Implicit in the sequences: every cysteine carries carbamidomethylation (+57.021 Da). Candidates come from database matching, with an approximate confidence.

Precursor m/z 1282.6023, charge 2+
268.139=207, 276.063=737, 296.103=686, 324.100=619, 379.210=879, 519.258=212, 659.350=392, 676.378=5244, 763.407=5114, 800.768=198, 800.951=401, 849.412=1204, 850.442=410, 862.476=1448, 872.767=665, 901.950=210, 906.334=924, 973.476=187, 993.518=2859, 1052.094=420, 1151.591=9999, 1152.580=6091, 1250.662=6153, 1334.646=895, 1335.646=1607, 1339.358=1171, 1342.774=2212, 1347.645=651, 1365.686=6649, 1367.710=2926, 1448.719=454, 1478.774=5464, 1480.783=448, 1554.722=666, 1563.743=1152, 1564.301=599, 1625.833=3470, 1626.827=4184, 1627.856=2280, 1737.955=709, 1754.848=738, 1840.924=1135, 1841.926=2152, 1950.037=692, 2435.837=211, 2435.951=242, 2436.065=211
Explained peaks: 379.21: y3, 676.38: y6, 763.41: y7, 862.48: y8, 993.52: y9, 1151.59: y11, 1250.66: y12, 1365.69: y13, 1478.77: y14, 1625.83: y15, 1840.92: y17, 659.35: y6-17, 276.06: internal DC, 324.10: internal CY, 1626.83: y15 13C, 1841.93: y17 13C
Sequences that fit:
* TAIDCYSQFIDVGTMVSPTVFGR (probable, 90%)
Mods: only the fixed ones | Precursor error: -7.3 ppm | Share of listed intensity explained: 66% | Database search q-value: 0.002 | Neutral mass: 2563.190 Da | Residues the ladder does not order: T1-Y6, S7-Q8, G13-T14, P18-V20, F21-R23

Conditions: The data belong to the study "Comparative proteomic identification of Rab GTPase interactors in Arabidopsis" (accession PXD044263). Sample from Arabidopsis thaliana. The sample: strain: Col-0; material: roots; treatment: naphthyl acetic acid; dose: 5 µM; time: 3 days after treatment (17 days growth); medium: 0.3x Murashige and Skoog, 1% sucrose, liquid; extract: anti-GFP co-immunoprecipitation of crosslinked microsomes. The protease here was trypsin. Measurements were performed with Q Exactive as the instrument.